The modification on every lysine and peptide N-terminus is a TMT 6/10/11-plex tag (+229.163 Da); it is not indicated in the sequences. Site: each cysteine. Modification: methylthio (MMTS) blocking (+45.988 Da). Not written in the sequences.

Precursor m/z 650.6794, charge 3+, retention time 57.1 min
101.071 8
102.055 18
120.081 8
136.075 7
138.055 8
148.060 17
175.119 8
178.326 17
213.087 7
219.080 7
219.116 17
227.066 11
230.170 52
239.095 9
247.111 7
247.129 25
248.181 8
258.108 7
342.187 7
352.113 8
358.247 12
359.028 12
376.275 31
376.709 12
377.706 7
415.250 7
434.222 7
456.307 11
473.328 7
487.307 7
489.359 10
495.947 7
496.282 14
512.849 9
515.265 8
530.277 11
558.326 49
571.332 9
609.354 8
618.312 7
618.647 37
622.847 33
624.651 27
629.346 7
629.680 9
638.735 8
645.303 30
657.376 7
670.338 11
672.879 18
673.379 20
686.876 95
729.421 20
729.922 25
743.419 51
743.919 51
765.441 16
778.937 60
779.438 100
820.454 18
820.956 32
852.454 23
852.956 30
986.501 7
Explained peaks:
  148.06 y1
  247.13 y2
  415.25 b2
  530.28 b3
  645.30 b4
  558.33 b6^2+
  622.85 b7^2+
  686.88 b8^2+
  743.42 b9^2+
  778.94 b10^2+
  852.45 b11^2+
  629.35 precursor-CH4SO^3+
  101.07 imm. Q
  102.06 imm. E
  230.17 tag ion
  629.68 precursor-CH4SO^3+ 13C
  743.92 b9^2+ 13C
  779.44 b10^2+ 13C
  852.96 b11^2+ 13C
Leading candidate: GQDDLKEQLAM[Oxidation]VE
Est. probability: 99%
Calculated mass: 1949.0181 Da
Mass error: -0.9 ppm
Matched intensity: 54%
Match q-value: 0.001
From protein: Myosin-4 (Myh4, Q5SX39)
Position in protein: 1667-1679
Species: Mus musculus
Stretches of unproven order: G1-Q2, L5-K6

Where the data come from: Sample species: Mus musculus. Digestion: trypsin. The experiment used Orbitrap Fusion Lumos as its mass spectrometer.